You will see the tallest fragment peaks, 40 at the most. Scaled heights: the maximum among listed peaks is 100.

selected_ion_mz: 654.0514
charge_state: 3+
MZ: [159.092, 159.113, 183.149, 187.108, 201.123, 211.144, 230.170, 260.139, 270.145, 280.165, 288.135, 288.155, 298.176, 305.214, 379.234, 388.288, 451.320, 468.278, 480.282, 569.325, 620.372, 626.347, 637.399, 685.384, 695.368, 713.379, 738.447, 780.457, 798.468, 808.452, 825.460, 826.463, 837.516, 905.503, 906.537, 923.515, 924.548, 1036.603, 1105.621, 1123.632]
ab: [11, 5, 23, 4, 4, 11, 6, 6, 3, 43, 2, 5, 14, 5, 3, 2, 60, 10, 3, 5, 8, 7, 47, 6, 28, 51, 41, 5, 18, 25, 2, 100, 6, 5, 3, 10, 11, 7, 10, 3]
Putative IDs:
#1 [TMTpro]-YTGSLPISVTWK[TMTpro] - 99%
Elemental formula: C80[13C]14H148N16[15N]4O24
Calculated monoisotopic mass: 1959.1326 Da
Error: -0.1 ppm
Cleavages seen: 11 of 11
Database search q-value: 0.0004
From protein: Titin (TTN, A0A9F5I8Y1)
Protein's organism: Python bivittatus
Assignments:
mz,ion
159.092,W immonium
159.113,int(SV-CO)
183.149,int(LP-CO)
187.108,int(SV)
201.123,int(SL)
211.144,int(LP)
260.139,int(TW-CO)
270.145,int(SVT-H2O)
280.165,int(SLP-H2O)
288.135,int(TW)
288.155,int(SVT)
298.176,int(SLP)
305.214,whole tag
451.320,y1+
468.278,b1+
569.325,b2+
620.372,y2-NH3+
626.347,b3+
637.399,y2+
685.384,a4+
695.368,b4-H2O+
713.379,b4+
738.447,y3+
798.468,a5+
808.452,b5-H2O+
826.463,b5+
837.516,y4+
905.503,b6-H2O+
906.537,y5-H2O+
923.515,b6+
924.548,y5+
1036.603,b7+
1105.621,b8-H2O+
1123.632,b8+

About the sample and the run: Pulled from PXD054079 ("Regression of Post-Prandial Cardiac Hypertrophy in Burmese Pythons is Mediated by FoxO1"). Species: Python bivittatus. Proteolysis was carried out with trypsin. MS instrument: Q Exactive HF-X. Processing: isotope clusters collapsed and converted to charge 1; other peaks left as measured.